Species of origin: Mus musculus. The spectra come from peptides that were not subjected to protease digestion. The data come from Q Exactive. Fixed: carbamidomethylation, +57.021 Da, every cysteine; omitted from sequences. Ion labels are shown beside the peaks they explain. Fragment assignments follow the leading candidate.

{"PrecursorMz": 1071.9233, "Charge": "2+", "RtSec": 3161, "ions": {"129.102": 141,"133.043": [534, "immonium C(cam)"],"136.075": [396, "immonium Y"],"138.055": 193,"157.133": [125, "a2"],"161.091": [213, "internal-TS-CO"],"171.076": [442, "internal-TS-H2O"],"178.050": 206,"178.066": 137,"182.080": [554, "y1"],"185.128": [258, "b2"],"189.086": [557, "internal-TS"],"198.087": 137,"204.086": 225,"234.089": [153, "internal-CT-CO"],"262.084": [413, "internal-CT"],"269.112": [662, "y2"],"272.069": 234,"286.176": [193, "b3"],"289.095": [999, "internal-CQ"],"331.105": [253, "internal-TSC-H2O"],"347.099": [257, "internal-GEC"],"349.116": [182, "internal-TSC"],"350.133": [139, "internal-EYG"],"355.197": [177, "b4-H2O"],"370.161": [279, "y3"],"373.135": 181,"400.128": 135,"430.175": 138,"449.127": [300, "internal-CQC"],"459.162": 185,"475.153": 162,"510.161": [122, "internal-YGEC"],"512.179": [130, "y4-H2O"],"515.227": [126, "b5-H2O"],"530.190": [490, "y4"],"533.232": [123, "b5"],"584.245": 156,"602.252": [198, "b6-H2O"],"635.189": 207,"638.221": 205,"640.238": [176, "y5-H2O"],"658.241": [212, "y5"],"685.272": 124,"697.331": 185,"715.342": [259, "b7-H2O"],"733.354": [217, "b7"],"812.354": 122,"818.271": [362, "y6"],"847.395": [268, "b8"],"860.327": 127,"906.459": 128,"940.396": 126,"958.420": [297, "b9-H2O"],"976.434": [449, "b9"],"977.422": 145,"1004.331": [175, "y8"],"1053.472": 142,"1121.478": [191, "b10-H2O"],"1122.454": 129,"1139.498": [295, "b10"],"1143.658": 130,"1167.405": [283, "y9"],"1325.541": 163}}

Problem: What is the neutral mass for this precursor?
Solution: 2141.832 Da, found by subtracting 1.00728 from the m/z and multiplying the difference by 2.

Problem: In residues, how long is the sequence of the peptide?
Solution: The peptide has 18 residues.

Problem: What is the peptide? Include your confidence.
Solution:
* LATSCSLNEYGECQCTSY	very high

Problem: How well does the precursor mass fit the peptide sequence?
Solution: Against the calculated m/z of 1071.9243, the error is -0.9 ppm.